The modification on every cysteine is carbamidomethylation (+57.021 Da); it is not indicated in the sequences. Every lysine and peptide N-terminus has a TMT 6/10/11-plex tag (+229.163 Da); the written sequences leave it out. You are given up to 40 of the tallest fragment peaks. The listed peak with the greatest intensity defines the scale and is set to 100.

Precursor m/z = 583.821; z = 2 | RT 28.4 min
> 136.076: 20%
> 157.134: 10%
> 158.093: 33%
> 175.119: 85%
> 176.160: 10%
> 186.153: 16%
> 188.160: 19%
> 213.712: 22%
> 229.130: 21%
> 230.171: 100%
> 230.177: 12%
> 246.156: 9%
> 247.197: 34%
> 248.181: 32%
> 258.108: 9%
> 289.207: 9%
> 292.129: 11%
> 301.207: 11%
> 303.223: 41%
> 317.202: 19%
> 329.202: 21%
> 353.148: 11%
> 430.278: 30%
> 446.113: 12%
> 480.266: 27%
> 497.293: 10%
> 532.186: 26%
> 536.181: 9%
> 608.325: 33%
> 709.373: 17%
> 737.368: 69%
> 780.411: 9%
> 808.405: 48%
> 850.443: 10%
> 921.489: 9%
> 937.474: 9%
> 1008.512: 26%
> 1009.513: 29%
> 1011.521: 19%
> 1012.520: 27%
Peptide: SYQEALAR [99%]
Modified residues: only the fixed ones; Monoisotopic mass: 1165.6294 Da; Intensity explained: 58%; Bonds covered: 7 of 7; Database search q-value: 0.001; Protein: Glial fibrillary acidic protein (Gfap, P03995); Organism: Mus musculus; Peptide ends: one end was not made by the enzyme; Order not shown by the fragments: none
Peak annotations:
> 136.076: 20% immonium Y
> 157.134: 10% ?
> 158.093: 33% y1-NH3
> 175.119: 85% y1
> 176.160: 10% ?
> 186.153: 16% ?
> 188.160: 19% ?
> 213.712: 22% ?
> 229.130: 21% y2-NH3
> 230.171: 100% whole tag
> 230.177: 12% ?
> 246.156: 9% y2
> 247.197: 34% ?
> 248.181: 32% ?
> 258.108: 9% int QE
> 289.207: 9% a1
> 292.129: 11% int YQ
> 301.207: 11% ?
> 303.223: 41% ?
> 317.202: 19% b1
> 329.202: 21% ?
> 353.148: 11% ?
> 430.278: 30% y4
> 446.113: 12% ?
> 480.266: 27% b2
> 497.293: 10% ?
> 532.186: 26% ?
> 536.181: 9% ?
> 608.325: 33% b3
> 709.373: 17% a4
> 737.368: 69% b4
> 780.411: 9% a5
> 808.405: 48% b5
> 850.443: 10% y7
> 921.489: 9% b6
> 937.474: 9% ?
> 1008.512: 26% ?
> 1009.513: 29% ?
> 1011.521: 19% ?
> 1012.520: 27% ?

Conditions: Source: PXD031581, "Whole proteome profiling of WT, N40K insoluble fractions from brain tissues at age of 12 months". Material from Mus musculus was analysed. The sample: run type: fraction series; material: hippocampus; time: 12 months of age; extract: RIPA-insoluble fraction (8 M urea, 2% SDS); tmt mix: wild type and N40K transgenic; fraction: 34. The peptides result from digestion with trypsin. Instrument used: Q Exactive HF. Fragmentation used: HCD.